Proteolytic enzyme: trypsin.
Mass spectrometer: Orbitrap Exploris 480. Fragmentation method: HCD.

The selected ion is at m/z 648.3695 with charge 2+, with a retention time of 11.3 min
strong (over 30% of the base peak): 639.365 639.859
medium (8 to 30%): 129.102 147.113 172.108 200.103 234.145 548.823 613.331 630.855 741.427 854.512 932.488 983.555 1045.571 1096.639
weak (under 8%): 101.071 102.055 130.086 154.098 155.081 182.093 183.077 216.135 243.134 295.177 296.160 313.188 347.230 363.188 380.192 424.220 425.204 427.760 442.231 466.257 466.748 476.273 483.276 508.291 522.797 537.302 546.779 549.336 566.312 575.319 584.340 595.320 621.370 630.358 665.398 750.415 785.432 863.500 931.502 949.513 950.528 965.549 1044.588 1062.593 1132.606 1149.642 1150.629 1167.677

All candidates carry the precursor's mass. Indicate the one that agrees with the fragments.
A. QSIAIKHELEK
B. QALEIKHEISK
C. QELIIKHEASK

Chosen: B (QALEIKHEISK). b and y ions that find a matching peak: 5 for A, 19 for B and 7 for C.

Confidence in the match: 99%
Interpreted peaks:
147.113	y1
234.145	y2
347.230	y3
476.273	y4
613.331	y5
741.427	y6
854.512	y7
427.760	y7++
983.555	y8
1096.639	y9
548.823	y9++
1167.677	y10
584.340	y10++
200.103	b2
313.188	b3
442.231	b4
949.513	b8
1062.593	b9
575.319	b10++
129.102	y1-H2O
130.086	y1-NH3
216.135	y2-H2O
595.320	y5-H2O
965.549	y8-H2O
483.276	y8-H2O++
182.093	b2-H2O
183.077	b2-NH3
295.177	b3-H2O
296.160	b3-NH3
424.220	b4-H2O
425.204	b4-NH3
537.302	b5-H2O
665.398	b6-H2O
931.502	b8-H2O
932.488	b8-NH3
466.257	b8-H2O++
466.748	b8-NH3++
1044.588	b9-H2O
1045.571	b9-NH3
522.797	b9-H2O++
1132.606	b10-NH3
566.312	b10-H2O++
101.071	a1
172.108	a2
639.365	p-H2O++
639.859	p-NH3++
243.134	int. LE
380.192	int. HEI
508.291	int. EIKH
102.055	Imm-E